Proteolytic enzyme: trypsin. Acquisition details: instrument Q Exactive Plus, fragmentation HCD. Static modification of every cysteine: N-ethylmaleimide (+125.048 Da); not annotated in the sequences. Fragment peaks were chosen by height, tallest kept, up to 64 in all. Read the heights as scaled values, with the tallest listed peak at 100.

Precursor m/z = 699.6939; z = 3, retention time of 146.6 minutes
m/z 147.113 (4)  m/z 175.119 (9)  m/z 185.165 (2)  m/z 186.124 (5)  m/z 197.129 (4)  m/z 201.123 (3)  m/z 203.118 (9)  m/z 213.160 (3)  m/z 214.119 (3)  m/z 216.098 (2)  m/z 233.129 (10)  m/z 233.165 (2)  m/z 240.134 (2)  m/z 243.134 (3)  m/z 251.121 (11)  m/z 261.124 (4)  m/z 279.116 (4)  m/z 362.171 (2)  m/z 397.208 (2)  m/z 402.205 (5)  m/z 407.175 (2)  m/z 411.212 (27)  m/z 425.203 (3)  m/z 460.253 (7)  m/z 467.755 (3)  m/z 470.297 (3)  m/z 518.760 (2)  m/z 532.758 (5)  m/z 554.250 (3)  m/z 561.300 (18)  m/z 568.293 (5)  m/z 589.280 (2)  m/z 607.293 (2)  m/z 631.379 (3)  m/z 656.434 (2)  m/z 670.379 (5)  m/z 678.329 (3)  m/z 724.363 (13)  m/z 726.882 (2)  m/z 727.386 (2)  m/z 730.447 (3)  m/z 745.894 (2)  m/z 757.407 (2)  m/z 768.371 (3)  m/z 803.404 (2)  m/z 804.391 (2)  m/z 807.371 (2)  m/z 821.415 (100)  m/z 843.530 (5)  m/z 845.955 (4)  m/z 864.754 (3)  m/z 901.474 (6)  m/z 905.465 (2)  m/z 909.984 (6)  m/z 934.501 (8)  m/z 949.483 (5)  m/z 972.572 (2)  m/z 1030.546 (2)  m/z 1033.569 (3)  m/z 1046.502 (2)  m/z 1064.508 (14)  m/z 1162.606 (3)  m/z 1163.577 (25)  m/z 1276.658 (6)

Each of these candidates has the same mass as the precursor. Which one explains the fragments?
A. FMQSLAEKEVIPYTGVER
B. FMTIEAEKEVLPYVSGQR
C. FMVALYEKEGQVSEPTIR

A fits best. Matched b and y ion counts: 22 for A, 4 for B and 3 for C.

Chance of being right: 0.99
Peak annotations:
  175.119 y1
  185.165 internal-VI-CO
  201.123 internal-SL
  213.160 internal-VI
  216.098 internal-QS
  233.129 internal-PY-CO
  251.121 a2
  261.124 internal-PY
  279.116 b2
  362.171 internal-PYT
  402.205 y7-H2O 2+
  407.175 b3
  411.212 y7 2+
  460.253 y4
  467.755 y8 2+
  470.297 internal-KEVI
  532.758 b9 2+
  561.300 y5
  589.280 b5-H2O
  607.293 b5
  678.329 b6
  724.363 y6
  745.894 y13 2+
  803.404 y7-H2O
  804.391 y7-NH3
  807.371 b7
  821.415 y7
  845.955 y15 2+
  901.474 y16-NH3 2+
  909.984 y16 2+
  934.501 y8
  1033.569 y9
  1046.502 b9-H2O
  1064.508 b9
  1162.606 y10
  1163.577 b10
  1276.658 b11